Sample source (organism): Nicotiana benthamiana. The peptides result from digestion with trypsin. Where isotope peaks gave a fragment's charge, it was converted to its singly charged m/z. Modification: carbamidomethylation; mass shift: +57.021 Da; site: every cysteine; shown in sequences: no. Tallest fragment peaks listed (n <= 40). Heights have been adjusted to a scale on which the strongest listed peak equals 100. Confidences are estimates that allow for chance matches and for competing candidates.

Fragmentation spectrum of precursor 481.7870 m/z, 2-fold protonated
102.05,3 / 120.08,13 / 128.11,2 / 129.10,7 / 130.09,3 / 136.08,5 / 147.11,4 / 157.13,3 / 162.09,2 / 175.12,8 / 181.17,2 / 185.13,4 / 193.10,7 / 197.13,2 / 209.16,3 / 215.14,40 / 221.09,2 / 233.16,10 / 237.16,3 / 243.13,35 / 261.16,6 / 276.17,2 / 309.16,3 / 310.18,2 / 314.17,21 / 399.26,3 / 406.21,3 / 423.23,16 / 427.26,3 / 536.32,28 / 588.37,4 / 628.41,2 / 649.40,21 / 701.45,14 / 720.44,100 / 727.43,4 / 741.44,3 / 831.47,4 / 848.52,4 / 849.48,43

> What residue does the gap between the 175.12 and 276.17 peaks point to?
Delta = 101.05; match: threonine (T) (residue mass 101.05).

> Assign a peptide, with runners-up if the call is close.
{"IEALIFTR": "very strong, 99%"}

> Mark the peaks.
175.12: y1; 276.17: y2; 423.23: y3; 536.32: y4; 649.40: y5; 720.44: y6; 849.48: y7; 243.13: b2; 314.17: b3; 427.26: b4; 406.21: y3-NH3; 831.47: y7-H2O; 215.14: a2; 399.26: a4; 157.13: int. AL-CO; 185.13: int. AL; 233.16: int. IF-CO; 261.16: int. IF; 102.05: imm(E); 120.08: imm(F)

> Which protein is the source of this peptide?
Cullin-associated NEDD8-dissociated protein 1 (LOC104214531, A0A1U7VL03, Nicotiana sylvestris), residues 487 to 494; the same sequence is also encoded elsewhere (other genes: 2).

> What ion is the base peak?
Peak m/z 720.44 -> y6: the last 6 residues (ALIFTR), charge 1+.

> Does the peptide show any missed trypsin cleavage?
No missed cleavages.